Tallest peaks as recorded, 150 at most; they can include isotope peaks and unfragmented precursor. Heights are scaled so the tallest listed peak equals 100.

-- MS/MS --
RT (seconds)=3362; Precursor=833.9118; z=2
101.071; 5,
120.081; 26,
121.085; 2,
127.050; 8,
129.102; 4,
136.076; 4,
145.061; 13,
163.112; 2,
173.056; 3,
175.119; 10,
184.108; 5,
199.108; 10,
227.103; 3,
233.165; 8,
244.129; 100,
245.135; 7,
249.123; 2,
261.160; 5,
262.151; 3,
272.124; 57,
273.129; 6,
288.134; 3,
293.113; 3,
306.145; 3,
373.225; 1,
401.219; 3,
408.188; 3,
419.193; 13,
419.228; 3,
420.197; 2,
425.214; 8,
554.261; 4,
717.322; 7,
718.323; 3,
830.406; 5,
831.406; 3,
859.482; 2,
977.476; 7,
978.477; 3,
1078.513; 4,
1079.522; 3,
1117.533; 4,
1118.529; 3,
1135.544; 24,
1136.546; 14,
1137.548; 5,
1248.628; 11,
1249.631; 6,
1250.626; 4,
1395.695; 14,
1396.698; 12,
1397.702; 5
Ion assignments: 175.119 y1, 262.151 y2, 425.214 y3, 554.261 y4, 717.322 y5, 830.406 y6, 977.476 y7, 1078.513 y8, 1135.544 y9, 1248.628 y10, 1395.695 y11, 173.056 b1, 272.124 b2, 419.193 b3, 408.188 y3-NH3, 1117.533 y9-H2O, 145.061 a1, 244.129 a2, 233.165 internal-FL-CO, 249.123 internal-TF, 261.160 internal-FL, 288.134 internal-GTF-H2O, 293.113 internal-YE, 306.145 internal-GTF, 419.228 internal-FLGT, 120.081 imm F, 136.076 imm Y, 121.085 imm F M+1, 245.135 a2 M+1, 273.129 b2 M+1, 420.197 b3 M+1, 718.323 y5 M+1, 831.406 y6 M+1, 978.477 y7 M+1, 1079.522 y8 M+1, 1118.529 y9-H2O M+1, 1136.546 y9 M+1, 1137.548 y9 M+2, 1249.631 y10 M+1, 1250.626 y10 M+2, 1396.698 y11 M+1, 1397.702 y11 M+2
ID: (+57.02)-DVFLGTFLYEYSR
P(correct): 0.80
Next best: D(+57.02)VFLGTFLYEYSR (prob. 0.10)
Protein: Albumin (ALB, P35747) | Organism: Equus caballus

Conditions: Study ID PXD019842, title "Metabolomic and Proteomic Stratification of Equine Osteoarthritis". The sample originates from Equus caballus. Synovial fluid treated with hyaluronidase and filtered; native or ProteoMiner-depleted; trypsin (plus Lys-C for depleted) digestion; nanoLC Q Exactive, 60, 90 or 120 min gradients. The sample: material: synovial fluid; extract: native (no depletion). The proteins were cleaved with trypsin. Acquisition instrument: Q Exactive.